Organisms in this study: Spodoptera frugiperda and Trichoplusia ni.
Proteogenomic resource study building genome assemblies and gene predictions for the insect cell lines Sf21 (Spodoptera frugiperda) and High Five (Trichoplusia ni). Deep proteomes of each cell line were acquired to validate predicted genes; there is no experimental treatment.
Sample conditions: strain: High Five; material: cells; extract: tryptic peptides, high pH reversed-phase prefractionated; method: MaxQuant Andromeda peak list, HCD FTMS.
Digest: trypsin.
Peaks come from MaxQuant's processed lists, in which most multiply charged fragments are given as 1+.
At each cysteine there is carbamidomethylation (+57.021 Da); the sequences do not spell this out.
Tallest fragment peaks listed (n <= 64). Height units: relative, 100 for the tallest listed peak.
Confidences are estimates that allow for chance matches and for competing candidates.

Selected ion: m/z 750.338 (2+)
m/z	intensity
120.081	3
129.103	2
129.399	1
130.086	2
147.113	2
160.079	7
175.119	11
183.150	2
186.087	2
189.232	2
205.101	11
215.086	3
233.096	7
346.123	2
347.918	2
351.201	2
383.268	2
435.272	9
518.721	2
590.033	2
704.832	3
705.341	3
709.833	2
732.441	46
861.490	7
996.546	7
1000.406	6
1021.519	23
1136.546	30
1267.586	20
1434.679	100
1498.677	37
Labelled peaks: y1 175.119, y3 435.272, y6 732.441, y7 861.490, y8 1021.519, y9 1136.546, y10 1267.586, b2 233.096, b2-H2O 215.086, b3-H2O 346.123, a2 205.101, imm F 120.081
Sequence: MTMDCEPSLLFR
Certainty: 0.99
Elemental formula: C63H102N16O20S3
Calculated mass: 1498.6618 Da
Explained intensity: 48%
Measured neutral mass: 1498.661 Da